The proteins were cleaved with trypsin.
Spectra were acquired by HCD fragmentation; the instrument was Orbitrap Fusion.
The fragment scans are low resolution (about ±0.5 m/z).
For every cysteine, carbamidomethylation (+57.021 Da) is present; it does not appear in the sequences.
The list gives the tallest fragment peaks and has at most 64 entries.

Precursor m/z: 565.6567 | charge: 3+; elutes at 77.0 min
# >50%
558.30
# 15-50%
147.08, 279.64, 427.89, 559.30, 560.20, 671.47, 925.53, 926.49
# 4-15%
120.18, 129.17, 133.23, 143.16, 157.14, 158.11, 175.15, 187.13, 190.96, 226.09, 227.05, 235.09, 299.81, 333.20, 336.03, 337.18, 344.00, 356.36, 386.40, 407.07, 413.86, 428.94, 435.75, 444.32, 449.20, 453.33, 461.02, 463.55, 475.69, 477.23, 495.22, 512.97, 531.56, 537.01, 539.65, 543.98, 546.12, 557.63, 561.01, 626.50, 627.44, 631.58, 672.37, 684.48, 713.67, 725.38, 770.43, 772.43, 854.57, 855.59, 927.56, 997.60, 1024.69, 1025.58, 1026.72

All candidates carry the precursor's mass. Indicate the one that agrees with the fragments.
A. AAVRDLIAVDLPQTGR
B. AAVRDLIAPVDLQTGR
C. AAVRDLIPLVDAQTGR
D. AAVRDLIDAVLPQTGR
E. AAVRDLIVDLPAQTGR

D
Looking at matched b and y ions, we get 11 for A, 7 for B, 7 for C, 16 for D and 8 for E.

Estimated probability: 99%
Annotation: 175.15 y1+, 333.20 y3+, 461.02 y4+, 558.30 y5+, 279.64 y5++, 671.47 y6+, 770.43 y7+, 143.16 b2+, 626.50 b6+, 854.57 b8+, 427.89 b8++, 925.53 b9+, 463.55 b9++, 1024.69 b10+, 157.14 y1-H2O+, 444.32 y4-NH3+, 495.22 b5-H2O+, 559.30 y5+ isotope